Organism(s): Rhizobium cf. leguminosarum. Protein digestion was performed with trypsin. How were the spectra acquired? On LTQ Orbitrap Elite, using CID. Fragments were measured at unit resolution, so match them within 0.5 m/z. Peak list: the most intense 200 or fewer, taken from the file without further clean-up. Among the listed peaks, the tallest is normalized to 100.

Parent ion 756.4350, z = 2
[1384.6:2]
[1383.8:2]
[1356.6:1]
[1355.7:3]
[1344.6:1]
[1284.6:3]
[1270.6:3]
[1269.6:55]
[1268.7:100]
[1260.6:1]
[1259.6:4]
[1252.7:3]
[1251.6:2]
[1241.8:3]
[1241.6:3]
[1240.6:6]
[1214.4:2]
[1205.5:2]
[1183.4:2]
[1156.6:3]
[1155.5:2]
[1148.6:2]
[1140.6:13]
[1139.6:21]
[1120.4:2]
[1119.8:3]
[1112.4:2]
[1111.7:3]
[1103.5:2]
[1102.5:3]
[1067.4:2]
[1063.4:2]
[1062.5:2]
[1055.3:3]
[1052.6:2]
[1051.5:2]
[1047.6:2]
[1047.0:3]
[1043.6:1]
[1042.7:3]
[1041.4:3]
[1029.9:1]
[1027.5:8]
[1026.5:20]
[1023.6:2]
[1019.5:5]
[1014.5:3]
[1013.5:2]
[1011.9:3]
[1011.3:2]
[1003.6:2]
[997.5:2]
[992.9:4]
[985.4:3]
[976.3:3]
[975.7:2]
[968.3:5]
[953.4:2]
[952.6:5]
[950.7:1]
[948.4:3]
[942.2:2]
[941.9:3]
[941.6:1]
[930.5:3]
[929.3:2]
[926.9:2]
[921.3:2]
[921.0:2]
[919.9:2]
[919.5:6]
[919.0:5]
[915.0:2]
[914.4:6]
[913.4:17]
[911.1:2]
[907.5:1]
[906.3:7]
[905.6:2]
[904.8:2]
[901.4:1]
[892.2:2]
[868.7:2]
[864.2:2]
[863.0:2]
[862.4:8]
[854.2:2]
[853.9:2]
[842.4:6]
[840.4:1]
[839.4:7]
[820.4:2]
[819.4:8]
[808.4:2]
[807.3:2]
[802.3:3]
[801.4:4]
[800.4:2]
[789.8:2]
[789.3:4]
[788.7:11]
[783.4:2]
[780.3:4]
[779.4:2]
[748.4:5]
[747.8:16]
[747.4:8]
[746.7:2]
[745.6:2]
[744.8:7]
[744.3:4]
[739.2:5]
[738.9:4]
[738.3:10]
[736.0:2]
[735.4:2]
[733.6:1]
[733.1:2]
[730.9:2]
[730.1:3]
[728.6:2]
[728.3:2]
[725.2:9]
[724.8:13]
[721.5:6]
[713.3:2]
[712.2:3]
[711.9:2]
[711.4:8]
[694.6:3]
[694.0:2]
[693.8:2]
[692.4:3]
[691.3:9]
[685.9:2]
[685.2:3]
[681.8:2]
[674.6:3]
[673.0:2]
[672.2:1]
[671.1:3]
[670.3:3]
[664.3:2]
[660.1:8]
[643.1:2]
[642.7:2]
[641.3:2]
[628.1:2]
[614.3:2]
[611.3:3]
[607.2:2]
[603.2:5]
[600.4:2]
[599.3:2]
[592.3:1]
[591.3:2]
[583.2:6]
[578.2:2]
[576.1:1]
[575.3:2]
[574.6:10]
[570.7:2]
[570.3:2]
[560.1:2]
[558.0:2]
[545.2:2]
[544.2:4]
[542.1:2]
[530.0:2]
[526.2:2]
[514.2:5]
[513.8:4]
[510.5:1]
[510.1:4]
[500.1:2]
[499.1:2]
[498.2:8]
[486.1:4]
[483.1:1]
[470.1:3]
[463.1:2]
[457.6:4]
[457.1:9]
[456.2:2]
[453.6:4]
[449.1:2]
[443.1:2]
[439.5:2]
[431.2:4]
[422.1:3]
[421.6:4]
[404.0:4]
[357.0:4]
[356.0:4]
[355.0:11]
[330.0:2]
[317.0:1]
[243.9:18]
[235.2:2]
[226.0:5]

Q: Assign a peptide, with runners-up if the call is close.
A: RAEILQMALLEPK
Est. probability: 99%
Other contenders: nothing close

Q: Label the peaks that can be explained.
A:
  243.9 y2
  670.3 y6
  801.4 y7
  1155.5 y10
  1284.6 y11
  1355.7 y12
  711.4 b6
  842.4 b7
  913.4 b8
  457.1 b8++
  1026.5 b9
  1139.6 b10
  1268.7 b11
  747.4 parent-H2O++
  802.3 y7 M+1
  914.4 b8 M+1
  1027.5 b9 M+1
  1140.6 b10 M+1
  1269.6 b11 M+1
  1356.6 y12 M+1

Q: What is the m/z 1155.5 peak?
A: The peak at m/z 1155.5 is the ion y10, which here means the last 10 residues (ILQMALLEPK), charge 1+.

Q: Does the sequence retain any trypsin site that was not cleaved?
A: Yes: after R1 (1 in all).

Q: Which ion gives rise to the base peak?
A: What appears at m/z 1268.7 is b11, namely the first 11 residues (RAEILQMALLE), charge 1+.